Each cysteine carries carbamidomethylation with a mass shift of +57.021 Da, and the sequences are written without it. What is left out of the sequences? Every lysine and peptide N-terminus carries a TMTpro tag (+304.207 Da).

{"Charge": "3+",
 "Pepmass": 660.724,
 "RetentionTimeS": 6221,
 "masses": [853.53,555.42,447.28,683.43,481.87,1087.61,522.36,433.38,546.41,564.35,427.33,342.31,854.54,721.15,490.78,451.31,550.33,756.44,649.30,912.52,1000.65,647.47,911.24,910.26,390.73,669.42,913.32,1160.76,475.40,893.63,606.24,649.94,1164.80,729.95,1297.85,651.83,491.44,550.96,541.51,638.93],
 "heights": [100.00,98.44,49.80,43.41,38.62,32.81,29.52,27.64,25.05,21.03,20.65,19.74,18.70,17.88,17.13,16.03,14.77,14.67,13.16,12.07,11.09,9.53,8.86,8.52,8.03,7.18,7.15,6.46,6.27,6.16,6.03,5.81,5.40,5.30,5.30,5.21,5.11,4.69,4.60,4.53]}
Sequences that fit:
- GIAHPISFPSFAK	confident
Mods: only the fixed ones
Calculated monoisotopic mass: 1979.1490 Da
Explained intensity: 87%
Cleavages seen: 11 of 12
Protein match: E3 SUMO-protein ligase ZNF451 (ZNF451, Q9Y4E5)
Organism: Homo sapiens
Neutral mass: 1979.150 Da
Fragment matches: 342.31 (b(4)^2+), 390.73 (b(5)^2+), 427.33 (y(5)^2+), 433.38 (y(1)-H2O), 447.28 (b(6)^2+ or a(2)), 451.31 (y(1)), 475.40 (b(2)), 481.87 (b(7)-H2O^2+), 490.78 (b(7)^2+), 522.36 (y(2)), 546.41 (b(3)), 555.42 (b(8)-H2O^2+), 564.35 (b(8)^2+), 647.47 (b(10)-H2O^2+), 649.30 (y(9)^2+), 669.42 (y(3)), 683.43 (b(4)), 721.15 (b(11)-H2O^2+), 729.95 (b(11)^2+), 756.44 (y(4)), 853.53 (y(5)), 854.54 (y(5) iso1), 893.63 (b(6)), 1000.65 (y(6)), 1087.61 (y(7)), 1297.85 (y(9))

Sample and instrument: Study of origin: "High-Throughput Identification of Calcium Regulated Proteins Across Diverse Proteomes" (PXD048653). The sample material stems from Homo sapiens. Proteome integral solubility alteration (PISA) thermal stability assays were used to find proteins whose thermostability changes with calcium, across human cell lysate, yeast lysate and mouse mitochondria. In these runs, HEK293T lysates treated with EGTA, calcium, magnesium or calcium plus magnesium were heated over a 42-62 °C gradient, and the soluble fractions were TMTpro-multiplexed and fractionated. Proteins were cut into peptides with trypsin. Mass spectrometer Orbitrap Eclipse, fragmentation CID. Low-resolution MS/MS; allow 0.5 m/z on fragment masses.